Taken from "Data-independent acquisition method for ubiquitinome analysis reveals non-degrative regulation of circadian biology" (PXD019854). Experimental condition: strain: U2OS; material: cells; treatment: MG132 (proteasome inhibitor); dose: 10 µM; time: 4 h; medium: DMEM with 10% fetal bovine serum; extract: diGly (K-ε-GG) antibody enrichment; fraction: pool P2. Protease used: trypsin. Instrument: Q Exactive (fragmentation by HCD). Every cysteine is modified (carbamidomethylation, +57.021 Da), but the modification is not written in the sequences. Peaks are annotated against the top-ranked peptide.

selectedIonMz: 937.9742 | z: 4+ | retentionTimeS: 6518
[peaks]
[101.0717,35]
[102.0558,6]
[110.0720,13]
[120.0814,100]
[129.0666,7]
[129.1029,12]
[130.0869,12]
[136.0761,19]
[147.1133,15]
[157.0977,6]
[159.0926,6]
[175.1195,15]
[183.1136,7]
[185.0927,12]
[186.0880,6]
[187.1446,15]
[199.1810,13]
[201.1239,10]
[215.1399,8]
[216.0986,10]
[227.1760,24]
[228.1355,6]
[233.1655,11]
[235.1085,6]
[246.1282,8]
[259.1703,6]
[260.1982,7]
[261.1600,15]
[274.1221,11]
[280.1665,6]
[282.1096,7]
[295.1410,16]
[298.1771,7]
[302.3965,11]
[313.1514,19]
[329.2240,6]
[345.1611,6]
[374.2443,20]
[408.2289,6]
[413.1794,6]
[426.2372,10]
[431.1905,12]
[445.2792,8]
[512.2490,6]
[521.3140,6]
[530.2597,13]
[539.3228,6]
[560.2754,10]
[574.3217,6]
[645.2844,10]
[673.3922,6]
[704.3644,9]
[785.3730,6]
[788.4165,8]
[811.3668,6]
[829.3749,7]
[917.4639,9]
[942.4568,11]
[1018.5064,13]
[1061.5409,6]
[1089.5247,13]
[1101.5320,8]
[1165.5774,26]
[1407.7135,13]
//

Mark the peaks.
imm. Q 101.0717; imm. E 102.0558; imm. F 120.0814; int(GA) 129.0666; y1-H2O 129.1029; y1-NH3 130.0869; y1 147.1133; int(PS-CO) 157.0977; int(SL-H2O) 183.1136; int(PS) 185.0927; int(QG) 186.0880; int(IL-CO) 199.1810; int(SL) 201.1239; int(SQ) 216.0986; int(IL) 227.1760; int(GAV) 228.1355; int(LF-CO) 233.1655; int(LC-CO) 246.1282; y2 260.1982; int(LF) 261.1600; int(LC) 274.1221; int(PSL-H2O) 280.1665; int(PSQ-H2O) 295.1410; int(PSL) 298.1771; int(PSQ) 313.1514; int(CLA) 345.1611; b5-H2O 413.1794; int(PSQI) 426.2372; b5 431.1905; y4 445.2792; b6-H2O 512.2490; b6 530.2597; int(PSQIL) 539.3228; y5 574.3217; b7 645.2844; y6 673.3922; y11++ 704.3644; y7 788.4165; b9-H2O 811.3668; b9 829.3749; y8 917.4639; b10 942.4568; y9 1018.5064; y17++ 1061.5409; b11 1089.5247; y10 1165.5774; y11 1407.7135

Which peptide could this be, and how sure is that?
* SSQGAVDPSLFPSQILCLAEQIK(gg)FTEDVENAIK, probability 99%

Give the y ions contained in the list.
y1, y2, y4, y5, y6, y7, y8, y9, y10, y11 and y17.

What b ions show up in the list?
b5, b6, b7, b9, b10 and b11.